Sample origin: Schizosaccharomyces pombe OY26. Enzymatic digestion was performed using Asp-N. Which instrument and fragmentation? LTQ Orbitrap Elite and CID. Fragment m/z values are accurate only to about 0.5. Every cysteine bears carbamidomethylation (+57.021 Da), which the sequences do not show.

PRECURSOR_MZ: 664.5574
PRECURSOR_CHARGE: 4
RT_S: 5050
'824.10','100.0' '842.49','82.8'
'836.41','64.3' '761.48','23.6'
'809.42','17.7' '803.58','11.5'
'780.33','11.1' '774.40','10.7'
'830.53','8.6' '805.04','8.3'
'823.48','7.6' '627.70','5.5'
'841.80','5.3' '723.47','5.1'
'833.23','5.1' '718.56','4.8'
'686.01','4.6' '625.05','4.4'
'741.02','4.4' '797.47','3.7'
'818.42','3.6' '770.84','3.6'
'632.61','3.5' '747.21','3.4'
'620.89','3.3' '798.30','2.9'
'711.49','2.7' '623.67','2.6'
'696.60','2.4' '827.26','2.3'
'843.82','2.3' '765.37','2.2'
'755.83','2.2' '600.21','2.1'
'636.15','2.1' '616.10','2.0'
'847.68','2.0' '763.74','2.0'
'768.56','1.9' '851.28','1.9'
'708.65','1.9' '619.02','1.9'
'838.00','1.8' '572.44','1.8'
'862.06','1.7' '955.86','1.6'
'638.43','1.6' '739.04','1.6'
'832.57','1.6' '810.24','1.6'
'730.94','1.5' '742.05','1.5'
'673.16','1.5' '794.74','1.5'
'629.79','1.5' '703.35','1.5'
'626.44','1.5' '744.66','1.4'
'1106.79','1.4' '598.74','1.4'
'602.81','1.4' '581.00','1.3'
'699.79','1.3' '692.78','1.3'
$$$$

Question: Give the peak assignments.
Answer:
y19(3+)	761.48
b20-H2O(3+) or b20-NH3(3+)	774.40
b20(3+)	780.33
y20(3+)	805.04
b15(2+)	809.42
y21(3+)	824.10
b22(3+)	842.49

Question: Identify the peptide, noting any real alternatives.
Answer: DAGMNIVRMNFSHGSYEYHQSVI - 0.99

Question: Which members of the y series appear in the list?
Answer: y19, y20 and y21.

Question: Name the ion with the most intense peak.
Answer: The identity of the m/z 824.10 peak is y21(3+): the last 21 residues (GMNIVRMNFSHGSYEYHQSVI), charge 3+.